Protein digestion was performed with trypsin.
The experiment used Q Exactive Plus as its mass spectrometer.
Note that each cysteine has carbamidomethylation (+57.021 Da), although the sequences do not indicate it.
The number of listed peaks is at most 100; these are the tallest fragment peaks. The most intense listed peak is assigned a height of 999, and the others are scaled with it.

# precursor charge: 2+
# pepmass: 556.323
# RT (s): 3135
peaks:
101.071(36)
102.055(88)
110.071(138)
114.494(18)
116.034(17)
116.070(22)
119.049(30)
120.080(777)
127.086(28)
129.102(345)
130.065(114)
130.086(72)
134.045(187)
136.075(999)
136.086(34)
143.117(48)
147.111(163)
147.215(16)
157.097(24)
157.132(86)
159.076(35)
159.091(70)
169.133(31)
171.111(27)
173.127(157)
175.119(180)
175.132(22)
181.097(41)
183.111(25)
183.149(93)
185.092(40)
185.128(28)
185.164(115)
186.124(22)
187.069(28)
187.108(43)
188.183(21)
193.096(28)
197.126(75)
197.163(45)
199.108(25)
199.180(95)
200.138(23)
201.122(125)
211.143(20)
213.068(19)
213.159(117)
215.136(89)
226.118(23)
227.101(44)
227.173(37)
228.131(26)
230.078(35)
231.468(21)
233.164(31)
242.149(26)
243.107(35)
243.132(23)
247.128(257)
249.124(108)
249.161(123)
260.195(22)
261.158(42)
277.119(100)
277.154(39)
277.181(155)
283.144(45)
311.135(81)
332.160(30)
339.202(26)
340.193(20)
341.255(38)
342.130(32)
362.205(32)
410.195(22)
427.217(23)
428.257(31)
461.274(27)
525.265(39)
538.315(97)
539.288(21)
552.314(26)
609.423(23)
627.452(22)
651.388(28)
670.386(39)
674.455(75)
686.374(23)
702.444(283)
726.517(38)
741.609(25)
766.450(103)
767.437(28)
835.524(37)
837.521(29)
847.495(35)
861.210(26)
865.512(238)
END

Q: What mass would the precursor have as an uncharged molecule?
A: By the relation M = (m/z − 1.00728) × 2, M is 1110.631 Da.

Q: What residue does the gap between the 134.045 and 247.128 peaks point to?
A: The residue mass of leucine or isoleucine (L/I) is 113.084, which matches the gap of 113.083.

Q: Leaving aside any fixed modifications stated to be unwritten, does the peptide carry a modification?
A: No reportable modification.

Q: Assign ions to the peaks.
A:
134.045,y1
247.128,y2
410.195,y3
341.255,b3
702.444,b6
865.512,b7
116.034,y1-H2O
847.495,b7-H2O
674.455,a6
837.521,a7
362.205,internal TLF
461.274,internal VTLF
120.080,immonium F
136.075,immonium Y

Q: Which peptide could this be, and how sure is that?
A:
1. KIVTLFYLD	high

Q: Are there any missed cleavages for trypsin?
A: Yes: after K1 (1 in all).

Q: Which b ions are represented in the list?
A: b3, b6 and b7.

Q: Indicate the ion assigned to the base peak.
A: The annotation at m/z 136.075 is immonium Y, which stands for the immonium ion of tyrosine.

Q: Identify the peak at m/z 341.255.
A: The peak at m/z 341.255 comes from b3, that is, the first 3 residues (KIV), charge 1+.